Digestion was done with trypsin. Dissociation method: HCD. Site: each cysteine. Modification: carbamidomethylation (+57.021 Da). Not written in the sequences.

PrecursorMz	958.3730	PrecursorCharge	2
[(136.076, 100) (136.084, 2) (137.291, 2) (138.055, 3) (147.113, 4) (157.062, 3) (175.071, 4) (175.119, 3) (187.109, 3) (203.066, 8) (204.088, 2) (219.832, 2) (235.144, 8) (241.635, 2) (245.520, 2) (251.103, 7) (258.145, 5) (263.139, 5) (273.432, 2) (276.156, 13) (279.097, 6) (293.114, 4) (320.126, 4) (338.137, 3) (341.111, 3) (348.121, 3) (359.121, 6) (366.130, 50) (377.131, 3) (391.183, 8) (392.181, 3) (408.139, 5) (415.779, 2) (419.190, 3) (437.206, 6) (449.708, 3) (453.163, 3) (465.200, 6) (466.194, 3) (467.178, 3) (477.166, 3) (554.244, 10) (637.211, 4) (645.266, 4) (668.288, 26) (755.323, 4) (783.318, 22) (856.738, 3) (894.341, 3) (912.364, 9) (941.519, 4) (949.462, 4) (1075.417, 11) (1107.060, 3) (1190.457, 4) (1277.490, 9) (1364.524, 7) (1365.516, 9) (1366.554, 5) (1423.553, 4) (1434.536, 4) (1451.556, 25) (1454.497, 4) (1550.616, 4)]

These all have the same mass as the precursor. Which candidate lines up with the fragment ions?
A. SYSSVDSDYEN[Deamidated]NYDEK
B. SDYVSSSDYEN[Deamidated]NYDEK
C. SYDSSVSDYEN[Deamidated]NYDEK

B, i.e. SDYVSSSDYEN[Deamidated]NYDEK. Matching the b and y ions to the spectrum gives 12 for A, 16 for B and 14 for C.

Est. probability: 95%
Ion assignments: 147.11 is y1; 276.16 is y2; 391.18 is y3; 554.24 is y4; 668.29 is y5; 783.32 is y6; 912.36 is y7; 1075.42 is y8; 1190.46 is y9; 1277.49 is y10; 1364.52 is y11; 1451.56 is y12; 1550.62 is y13; 203.07 is b2; 366.13 is b3; 465.20 is b4; 258.15 is y2-H2O; 894.34 is y7-H2O; 1434.54 is y12-NH3; 348.12 is b3-H2O; 175.07 is a2; 338.14 is a3; 437.21 is a4; 187.11 is internal-VS; 235.14 is internal-YV-CO; 251.10 is internal-DY-CO; 263.14 is internal-YV; 279.10 is internal-DY; 293.11 is internal-YE; 341.11 is internal-EN[Deamidated]N-H2O; 359.12 is internal-EN[Deamidated]N; 377.13 is internal-SSSD; 408.14 is internal-DYE; 453.16 is internal-SSDY; 136.08 is imm(Y)